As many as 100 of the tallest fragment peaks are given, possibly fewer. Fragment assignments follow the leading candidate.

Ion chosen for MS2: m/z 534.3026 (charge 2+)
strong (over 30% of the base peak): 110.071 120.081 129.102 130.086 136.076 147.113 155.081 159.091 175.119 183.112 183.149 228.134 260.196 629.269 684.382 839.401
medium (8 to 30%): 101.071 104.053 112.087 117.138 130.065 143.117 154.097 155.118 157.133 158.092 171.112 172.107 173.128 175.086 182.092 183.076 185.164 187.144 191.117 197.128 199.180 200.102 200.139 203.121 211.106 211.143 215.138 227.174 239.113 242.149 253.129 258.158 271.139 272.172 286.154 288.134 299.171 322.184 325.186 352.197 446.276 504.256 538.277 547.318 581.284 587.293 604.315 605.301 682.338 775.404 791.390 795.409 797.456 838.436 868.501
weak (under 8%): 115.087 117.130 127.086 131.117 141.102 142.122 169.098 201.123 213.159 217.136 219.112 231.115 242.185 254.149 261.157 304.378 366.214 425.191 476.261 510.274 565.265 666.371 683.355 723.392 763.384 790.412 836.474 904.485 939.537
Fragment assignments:
| m/z | ion |
|---|---|
| 101.071 | a1 |
| 110.071 | imm(H) |
| 129.102 | y1-18 |
| 130.086 | y1-17 |
| 147.113 | y1 |
| 159.091 | imm(W) |
| 172.107 | a2 |
| 182.092 | b2-18 |
| 183.076 | b2-17 |
| 200.102 | b2 |
| 242.185 | y2-18 |
| 253.129 | b3-18 |
| 260.196 | y2 |
| 271.139 | b3 |
| 322.184 | int AIH |
| 352.197 | int IHT |
| 366.214 | b4-18 |
| 425.191 | int HTW |
| 446.276 | y3 |
| 504.256 | b5-17 |
| 538.277 | int IHTW |
| 547.318 | y4 |
| 604.315 | b6-18 |
| 605.301 | b6-17 |
| 666.371 | y5-18 |
| 684.382 | y5 |
| 868.501 | y7 |
| 939.537 | y8 |
Leading candidate: QAAIHTWLK (99%)
Formula: C50H78N14O12
Theoretical neutral mass: 1066.5924 Da
Precursor error: -1.6 ppm
Cleavages seen: 8 of 8
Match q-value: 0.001
Protein: ATPTG10-like domain-containing protein (PCOR1329_LOCUS69107, A0ABN9WNQ5)
Location: 89-97

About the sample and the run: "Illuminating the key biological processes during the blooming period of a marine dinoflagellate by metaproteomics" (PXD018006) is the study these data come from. Taxonomy: Prorocentrum donghaiense. Conditions of this sample: material: cells (field phytoplankton); setting: coastal sea, dinoflagellate bloom area; extract: tryptic peptides, high-pH reversed-phase fraction. Enzyme used for proteolysis: trypsin. Peptides were fragmented with HCD and the spectra were recorded on Q Exactive HF.